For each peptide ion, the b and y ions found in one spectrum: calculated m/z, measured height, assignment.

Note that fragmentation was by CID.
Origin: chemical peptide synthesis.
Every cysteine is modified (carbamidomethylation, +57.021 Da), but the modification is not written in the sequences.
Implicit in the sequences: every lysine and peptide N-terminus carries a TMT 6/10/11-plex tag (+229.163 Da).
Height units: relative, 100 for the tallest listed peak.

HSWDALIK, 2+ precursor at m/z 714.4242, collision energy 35
367.229 [20] [b1] | 376.276 [39] [y1] | 378.187 [1] [b4(2+)] | 413.706 [2] [b5(2+)] | 454.261 [12] [b2] | 489.360 [24] [y2] | 602.444 [14] [y3] | 640.340 [8] [b3] | 673.481 [100] [y4] | 755.367 [91] [b4] |
788.508 [22] [y5] | 826.405 [15] [b5] | 939.489 [28] [b6] | 974.587 [25] [y6] | 1052.573 [24] [b7] | 1061.619 [46] [y7]

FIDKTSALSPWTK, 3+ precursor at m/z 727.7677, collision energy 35
376.276 [15] [y1] | 377.239 [9] [b1] | 380.731 [6] [y4(2+)] | 424.247 [2] [y5(2+)] | 477.323 [13] [y2] | 481.807 [6] [b4(2+)] | 490.323 [3] [b2] | 532.331 [7] [b5(2+)] | 575.847 [14] [b6(2+)] | 605.350 [31] [b3] |
610.348 [4] [y9(2+)] | 611.366 [30] [b7(2+)] | 663.403 [8] [y3] | 667.908 [58] [b8(2+)] | 711.424 [100] [b9(2+)] | 759.950 [4] [b10(2+)] | 760.456 [60] [y4] | 788.977 [49] [y10(2+)] | 846.490 [9] [y11(2+)] | 847.488 [30] [y5] |
852.990 [10] [b11(2+)] | 903.514 [15] [b12(2+)] | 960.572 [10] [y6] | 1031.609 [4] [y7] | 1118.641 [1] [y8] | 1219.688 [1] [y9] | 1221.724 [2] [b7] | 1334.808 [4] [b8] | 1421.840 [5] [b9]

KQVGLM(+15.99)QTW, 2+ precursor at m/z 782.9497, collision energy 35
492.834 [2] [b5(2+)] | 566.352 [2] [b6(2+)] | 587.428 [2] [b1] | 630.381 [4] [b7(2+)] | 680.905 [8] [b8(2+)] | 715.487 [2] [b2] | 751.344 [100] [y6] | 814.555 [2] [b3] | 984.661 [2] [b5]

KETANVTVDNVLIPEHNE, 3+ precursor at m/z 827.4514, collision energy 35
399.162 [9] [y3] | 409.263 [2] [b3(2+)] | 501.803 [6] [b5(2+)] | 528.205 [1] [y4] | 551.337 [8] [b6(2+)] | 590.286 [3] [y10(2+)] | 601.861 [9] [b7(2+)] | 625.258 [59] [y5] | 651.395 [8] [b8(2+)] | 708.909 [33] [b9(2+)] |
716.471 [1] [b2] | 738.342 [9] [y6] | 739.878 [3] [y13(2+)] | 765.930 [26] [b10(2+)] | 815.464 [13] [b11(2+)] | 817.518 [1] [b3] | 851.426 [5] [y7] | 872.006 [100] [b12(2+)] | 888.555 [1] [b4] | 928.548 [88] [b13(2+)] |
950.494 [1] [y8] | 1002.598 [1] [b5] | 1041.596 [3] [b15(2+)] | 1064.537 [3] [y9] | 1101.667 [3] [b6] | 1179.564 [2] [y10] | 1202.714 [1] [b7] | 1379.680 [1] [y12]

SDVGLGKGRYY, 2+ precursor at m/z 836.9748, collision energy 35
317.202 [3] [b1] | 432.229 [36] [b2] | 501.246 [1] [y3] | 531.298 [7] [b3] | 543.319 [1] [y7(2+)] | 558.267 [7] [y4] | 571.830 [3] [y8(2+)] | 586.856 [2] [b8(2+)] | 588.319 [6] [b4] | 621.364 [100] [y9(2+)] |
664.906 [21] [b9(2+)] | 678.877 [5] [y10(2+)] | 701.403 [7] [b5] | 746.438 [13] [b10(2+)] | 758.425 [14] [b6] | 915.525 [2] [y5] | 972.546 [11] [y6] | 1085.630 [5] [y7] | 1115.682 [3] [b7] | 1142.652 [15] [y8] |
1172.704 [1] [b8] | 1241.720 [38] [y9] | 1356.747 [4] [y10]

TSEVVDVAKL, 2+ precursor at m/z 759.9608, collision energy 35
331.218 [7] [b1] | 418.250 [6] [b2] | 486.818 [2] [y7(2+)] | 489.360 [25] [y2] | 547.292 [28] [b3] | 560.397 [21] [y3] | 594.855 [1] [y9(2+)] | 646.361 [43] [b4] | 659.465 [72] [y4] | 694.414 [100] [b9(2+)] |
745.429 [20] [b5] | 774.492 [17] [y5] | 860.456 [85] [b6] | 873.561 [23] [y6] | 959.525 [16] [b7] | 972.629 [18] [y7] | 1030.562 [13] [b8] | 1101.672 [5] [y8] | 1188.704 [14] [y9]

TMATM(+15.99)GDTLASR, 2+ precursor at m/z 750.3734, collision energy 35
462.258 [1] [b2] | 533.295 [1] [b3] | 547.320 [13] [y5] | 634.343 [1] [b4] | 719.368 [100] [y7] | 953.427 [7] [b7] | 1169.529 [1] [y11]

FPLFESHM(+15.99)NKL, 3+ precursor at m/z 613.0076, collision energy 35
375.723 [2] [y4(2+)] | 377.239 [22] [b1] | 444.252 [36] [y5(2+)] | 487.768 [100] [y6(2+)] | 489.360 [24] [y2] | 544.292 [74] [b7(2+)] | 552.289 [6] [y7(2+)] | 587.375 [26] [b3] | 603.403 [72] [y3] | 617.810 [10] [b8(2+)] |
625.824 [4] [y8(2+)] | 674.831 [10] [b9(2+)] | 730.892 [32] [y10(2+)] | 734.444 [22] [b4] | 750.438 [60] [y4] | 863.486 [98] [b5] | 887.497 [4] [y5] | 950.518 [62] [b6] | 974.529 [2] [y6] | 1087.577 [4] [b7]

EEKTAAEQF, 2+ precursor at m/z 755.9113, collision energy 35
294.145 [1] [y2] | 359.213 [5] [b1] | 423.187 [4] [y3] | 473.784 [8] [b4(2+)] | 488.255 [6] [b2] | 494.225 [1] [y4] | 509.303 [19] [b5(2+)] | 544.821 [20] [b6(2+)] | 576.809 [2] [y8(2+)] | 609.343 [70] [b7(2+)] |
666.309 [3] [y6] | 673.372 [100] [b8(2+)] | 845.513 [3] [b3] | 946.561 [2] [b4] | 1017.598 [5] [b5] | 1023.567 [6] [y7] | 1088.635 [6] [b6] | 1152.610 [5] [y8] | 1217.678 [8] [b7]

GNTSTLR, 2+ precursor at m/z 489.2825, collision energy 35
175.119 [71] [y1] | 287.192 [10] [b1] | 288.203 [19] [y2] | 389.251 [10] [y3] | 401.235 [19] [b2] | 476.283 [29] [y4] | 502.282 [57] [b3] | 577.330 [14] [y5] | 589.314 [38] [b4] | 690.362 [95] [b5] |
691.373 [48] [y6] | 803.446 [100] [b6]

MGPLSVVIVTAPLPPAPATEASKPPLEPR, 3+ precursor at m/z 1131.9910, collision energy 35
418.232 [1] [b2] | 514.298 [5] [y4] | 612.369 [2] [y9(2+)] | 628.369 [3] [b4] | 708.404 [18] [y6] | 715.401 [7] [b5] | 811.459 [7] [y13(2+)] | 814.469 [14] [b6] | 846.978 [3] [y14(2+)] | 895.504 [4] [y15(2+)] |
913.538 [24] [b7] | 944.031 [100] [y16(2+)] | 1000.573 [1] [y17(2+)] | 1026.622 [23] [b8] | 1049.099 [28] [y18(2+)] | 1065.662 [1] [y7] | 1084.617 [6] [y19(2+)] | 1152.694 [2] [y8] | 1184.676 [3] [y21(2+)] | 1223.731 [2] [y9] |
1226.738 [9] [b10] | 1241.218 [4] [y22(2+)] | 1290.752 [3] [y23(2+)] | 1297.775 [9] [b11] | 1343.785 [9] [b23(2+)] | 1352.774 [1] [y10] | 1453.821 [1] [y11] | 1507.912 [10] [b13] | 1561.901 [7] [b27(2+)] | 1621.911 [8] [y13] |
1692.948 [1] [y14] | 1790.001 [4] [y15] | 1887.054 [12] [y16]

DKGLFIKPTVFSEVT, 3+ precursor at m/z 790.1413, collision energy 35
345.197 [3] [b1] | 436.784 [10] [b4(2+)] | 510.318 [10] [b5(2+)] | 566.860 [10] [b6(2+)] | 582.277 [3] [y5] | 675.398 [7] [y10(2+)] | 702.455 [3] [b2] | 745.489 [100] [b7(2+)] | 844.539 [7] [b9(2+)] | 879.446 [17] [y8] |
894.074 [28] [b10(2+)] | 967.608 [14] [b11(2+)] | 1011.124 [14] [b12(2+)] | 1012.613 [10] [y14(2+)] | 1075.645 [79] [b13(2+)] | 1125.179 [17] [b14(2+)]

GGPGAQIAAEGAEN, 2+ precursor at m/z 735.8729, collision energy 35
262.103 [4] [y2] | 287.192 [4] [b1] | 344.213 [4] [b2] | 390.162 [14] [y4] | 441.266 [18] [b3] | 498.287 [4] [b4] | 519.205 [27] [y5] | 569.324 [98] [b5] | 590.242 [27] [y6] | 661.279 [33] [y7] |
697.383 [31] [b6] | 774.363 [10] [y8] | 810.467 [84] [b7] | 881.504 [92] [b8] | 902.421 [6] [y9] | 952.541 [100] [b9] | 1081.584 [100] [b10] | 1127.533 [2] [y12] | 1138.605 [10] [b11] | 1209.642 [20] [b12]

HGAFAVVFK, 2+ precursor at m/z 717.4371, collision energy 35
357.200 [2] [b5(2+)] | 367.229 [39] [b1] | 376.276 [42] [y1] | 406.734 [1] [b6(2+)] | 424.251 [20] [b2] | 495.288 [50] [b3] | 505.815 [2] [y7(2+)] | 523.344 [83] [y2] | 622.413 [88] [y3] | 642.356 [78] [b4] |
721.481 [31] [y4] | 792.518 [54] [y5] | 812.462 [68] [b6] | 911.530 [56] [b7] | 939.586 [56] [y6] | 1010.624 [25] [y7] | 1058.599 [23] [b8] | 1067.645 [100] [y8]